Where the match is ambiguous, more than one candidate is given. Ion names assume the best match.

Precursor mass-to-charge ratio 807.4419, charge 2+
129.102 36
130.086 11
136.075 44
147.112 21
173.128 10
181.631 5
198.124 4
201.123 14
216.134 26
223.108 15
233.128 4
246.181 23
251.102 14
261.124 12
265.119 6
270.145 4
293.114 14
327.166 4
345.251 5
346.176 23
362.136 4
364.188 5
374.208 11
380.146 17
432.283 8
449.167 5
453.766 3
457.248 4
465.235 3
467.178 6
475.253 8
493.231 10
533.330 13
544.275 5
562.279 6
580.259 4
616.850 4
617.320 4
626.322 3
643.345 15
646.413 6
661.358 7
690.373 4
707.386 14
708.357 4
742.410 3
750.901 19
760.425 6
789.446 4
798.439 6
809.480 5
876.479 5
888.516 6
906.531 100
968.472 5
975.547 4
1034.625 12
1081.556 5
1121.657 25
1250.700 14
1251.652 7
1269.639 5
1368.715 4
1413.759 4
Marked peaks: 147.112 y1; 246.181 y2; 345.251 y3; 432.283 y4; 533.330 y5; 646.413 y6; 809.480 y7; 906.531 y8; 453.766 y8²⁺; 1034.625 y9; 1121.657 y10; 1250.700 y11; 1413.759 y12; 707.386 y12²⁺; 750.901 y13²⁺; 201.123 b2; 364.188 b3; 493.231 b4; 580.259 b5; 708.357 b6; 968.472 b8; 1081.556 b9; 1269.639 b11; 1368.715 b12; 129.102 y1-H2O; 130.086 y1-NH3; 888.516 y8-H2O; 616.850 y11-H2O²⁺; 346.176 b3-H2O; 626.322 b11-H2O²⁺; 173.128 a2; 465.235 a4; 798.439 precursor-H2O²⁺; 198.124 internal-SK-H2O; 216.134 internal-SK; 223.108 internal-SY-CO; 233.128 internal-PY-CO; 251.102 internal-SY; 261.124 internal-PY; 265.119 internal-YE-CO; 293.114 internal-YE; 362.136 internal-SYE-H2O; 374.208 internal-PYI; 380.146 internal-SYE; 467.178 internal-SYES; 475.253 internal-PYIT; 661.358 internal-PYITSV; 136.075 imm. Y
Proposed sequence: ISYESKPYITSVVK, confident, 99%
Precursor mass error: -1.2 ppm; Cleavages seen: 13 of 13; Residues the ladder does not order: none

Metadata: Derived from Arabidopsis thaliana. Experimental condition: genotype: DCS3 overexpression (HA tag); treatment: immunoprecipitation bait DCS3 (HA tag). Proteins were proteolysed with trypsin. Instrument: Orbitrap Fusion (fragmentation by HCD).